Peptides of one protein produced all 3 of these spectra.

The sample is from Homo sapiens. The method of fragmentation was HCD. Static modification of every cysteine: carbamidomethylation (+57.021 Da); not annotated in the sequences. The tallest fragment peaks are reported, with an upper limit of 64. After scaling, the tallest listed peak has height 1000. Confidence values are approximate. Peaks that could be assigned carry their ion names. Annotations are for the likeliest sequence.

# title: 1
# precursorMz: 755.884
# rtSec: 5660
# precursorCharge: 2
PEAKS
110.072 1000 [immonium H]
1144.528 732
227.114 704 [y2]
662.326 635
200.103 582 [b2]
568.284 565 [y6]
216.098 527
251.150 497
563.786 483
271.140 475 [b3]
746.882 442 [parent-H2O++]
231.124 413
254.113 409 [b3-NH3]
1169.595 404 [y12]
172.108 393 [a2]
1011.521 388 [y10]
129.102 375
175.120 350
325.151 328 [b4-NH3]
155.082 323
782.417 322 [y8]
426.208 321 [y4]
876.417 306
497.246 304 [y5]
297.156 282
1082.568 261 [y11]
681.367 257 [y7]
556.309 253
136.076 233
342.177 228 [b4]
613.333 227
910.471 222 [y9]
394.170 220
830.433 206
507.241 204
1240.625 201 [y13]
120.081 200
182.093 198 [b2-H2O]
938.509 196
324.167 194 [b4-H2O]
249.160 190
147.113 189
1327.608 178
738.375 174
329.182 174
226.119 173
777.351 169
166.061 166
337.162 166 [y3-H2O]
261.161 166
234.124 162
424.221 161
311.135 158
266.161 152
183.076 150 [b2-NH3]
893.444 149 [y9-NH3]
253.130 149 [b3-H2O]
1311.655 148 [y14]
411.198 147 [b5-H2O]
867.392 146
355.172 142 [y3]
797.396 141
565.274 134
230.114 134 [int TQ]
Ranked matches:
1) QAAASATQTIAAAQHA, probability 0.99

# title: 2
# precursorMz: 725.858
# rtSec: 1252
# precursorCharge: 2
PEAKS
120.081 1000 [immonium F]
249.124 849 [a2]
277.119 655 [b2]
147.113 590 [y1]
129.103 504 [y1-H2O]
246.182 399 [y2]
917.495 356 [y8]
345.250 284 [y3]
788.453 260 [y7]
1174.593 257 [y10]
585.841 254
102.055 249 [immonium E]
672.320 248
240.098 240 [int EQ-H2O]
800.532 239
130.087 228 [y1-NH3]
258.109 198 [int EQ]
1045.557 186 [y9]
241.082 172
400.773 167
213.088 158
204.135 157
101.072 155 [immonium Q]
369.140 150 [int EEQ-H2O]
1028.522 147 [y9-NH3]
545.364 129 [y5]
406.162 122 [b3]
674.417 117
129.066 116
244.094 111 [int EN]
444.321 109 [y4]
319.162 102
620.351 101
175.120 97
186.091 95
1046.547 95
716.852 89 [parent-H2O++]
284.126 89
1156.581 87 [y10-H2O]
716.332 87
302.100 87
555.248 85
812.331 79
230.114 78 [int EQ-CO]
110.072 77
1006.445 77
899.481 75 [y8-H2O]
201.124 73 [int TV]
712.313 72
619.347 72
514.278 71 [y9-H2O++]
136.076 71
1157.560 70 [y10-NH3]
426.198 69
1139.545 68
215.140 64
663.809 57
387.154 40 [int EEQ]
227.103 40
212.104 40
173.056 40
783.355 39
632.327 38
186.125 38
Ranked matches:
1) FEEQENETVVVK, probability 0.99

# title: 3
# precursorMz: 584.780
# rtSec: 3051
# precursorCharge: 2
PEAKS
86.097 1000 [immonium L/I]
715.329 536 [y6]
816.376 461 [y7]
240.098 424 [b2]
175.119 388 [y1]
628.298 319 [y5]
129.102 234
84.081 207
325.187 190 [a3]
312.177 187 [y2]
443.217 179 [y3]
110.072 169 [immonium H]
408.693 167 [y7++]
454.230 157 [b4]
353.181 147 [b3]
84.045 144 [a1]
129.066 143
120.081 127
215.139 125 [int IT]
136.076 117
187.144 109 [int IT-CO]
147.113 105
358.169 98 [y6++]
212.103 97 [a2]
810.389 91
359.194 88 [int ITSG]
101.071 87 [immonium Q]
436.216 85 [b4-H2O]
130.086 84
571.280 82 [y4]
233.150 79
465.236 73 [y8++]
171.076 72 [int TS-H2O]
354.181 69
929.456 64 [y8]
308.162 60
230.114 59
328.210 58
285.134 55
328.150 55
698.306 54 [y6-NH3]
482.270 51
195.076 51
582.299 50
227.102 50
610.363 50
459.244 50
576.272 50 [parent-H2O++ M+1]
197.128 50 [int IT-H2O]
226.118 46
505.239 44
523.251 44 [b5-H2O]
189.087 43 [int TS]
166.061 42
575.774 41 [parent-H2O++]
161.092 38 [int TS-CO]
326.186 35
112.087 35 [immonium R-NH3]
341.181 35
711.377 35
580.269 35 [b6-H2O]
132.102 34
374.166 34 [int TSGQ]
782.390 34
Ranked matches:
1) [Gln->pyro-Glu]-QQITSGQMHR, probability 0.99

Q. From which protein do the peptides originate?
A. Talin-1 (TLN1, Q9Y490).